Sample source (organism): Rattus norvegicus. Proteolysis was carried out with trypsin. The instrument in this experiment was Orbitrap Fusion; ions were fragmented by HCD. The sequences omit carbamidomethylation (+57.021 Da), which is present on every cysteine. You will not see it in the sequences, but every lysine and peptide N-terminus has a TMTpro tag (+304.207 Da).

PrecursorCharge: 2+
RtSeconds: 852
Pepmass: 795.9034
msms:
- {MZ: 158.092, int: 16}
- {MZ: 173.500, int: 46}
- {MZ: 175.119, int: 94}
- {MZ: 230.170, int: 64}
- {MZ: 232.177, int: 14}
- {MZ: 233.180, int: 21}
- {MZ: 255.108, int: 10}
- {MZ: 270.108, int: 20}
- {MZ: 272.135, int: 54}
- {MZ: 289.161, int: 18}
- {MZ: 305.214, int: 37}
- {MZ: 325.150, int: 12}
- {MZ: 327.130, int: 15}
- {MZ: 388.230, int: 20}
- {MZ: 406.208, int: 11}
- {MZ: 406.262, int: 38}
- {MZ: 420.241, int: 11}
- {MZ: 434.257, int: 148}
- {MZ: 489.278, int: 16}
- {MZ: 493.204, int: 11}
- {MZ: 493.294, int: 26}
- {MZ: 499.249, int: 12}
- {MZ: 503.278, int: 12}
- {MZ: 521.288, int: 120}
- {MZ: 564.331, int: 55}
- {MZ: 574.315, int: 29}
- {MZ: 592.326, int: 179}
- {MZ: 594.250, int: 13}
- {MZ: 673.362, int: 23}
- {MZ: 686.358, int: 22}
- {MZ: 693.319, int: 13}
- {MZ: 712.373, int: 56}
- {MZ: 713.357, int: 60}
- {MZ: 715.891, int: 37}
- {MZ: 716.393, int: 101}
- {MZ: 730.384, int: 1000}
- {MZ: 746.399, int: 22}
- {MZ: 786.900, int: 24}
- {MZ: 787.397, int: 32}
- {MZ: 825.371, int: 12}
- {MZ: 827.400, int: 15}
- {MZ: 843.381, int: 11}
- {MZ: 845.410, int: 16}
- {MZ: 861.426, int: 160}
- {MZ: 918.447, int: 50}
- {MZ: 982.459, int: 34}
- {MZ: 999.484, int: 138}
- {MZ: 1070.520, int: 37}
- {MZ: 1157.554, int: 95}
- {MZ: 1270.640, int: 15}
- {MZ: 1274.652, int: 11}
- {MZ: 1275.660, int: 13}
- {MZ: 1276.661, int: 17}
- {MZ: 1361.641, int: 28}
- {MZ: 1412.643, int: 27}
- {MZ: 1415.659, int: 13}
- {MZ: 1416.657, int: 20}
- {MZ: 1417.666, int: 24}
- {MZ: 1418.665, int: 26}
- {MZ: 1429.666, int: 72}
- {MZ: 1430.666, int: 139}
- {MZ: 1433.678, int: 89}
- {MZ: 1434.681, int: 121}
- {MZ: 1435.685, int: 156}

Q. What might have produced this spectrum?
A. ESAPGDGPSTVNR [almost certain, 99%]

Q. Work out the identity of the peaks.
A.
730.384,y7
592.326,b3
861.426,b6
434.257,b1
999.484,y10
521.288,b2
1157.554,y12
175.119,y1
713.357,y7-NH3
712.373,y7-H2O
564.331,a3
272.135,y2-NH3
918.447,b7
406.262,a1
305.214,whole tag
1070.520,y11
982.459,y10-NH3
787.397,precursor-NH3²⁺
574.315,b3-H2O
493.294,a2
786.900,precursor-H2O²⁺
673.362,y6
746.399,b5
388.230,y3
270.108,internal PGD
289.161,y2
158.092,y1-NH3
845.410,y8
489.278,y4
327.130,internal PGDG
827.400,y8-H2O
503.278,b2-H2O
499.249,internal PSTVN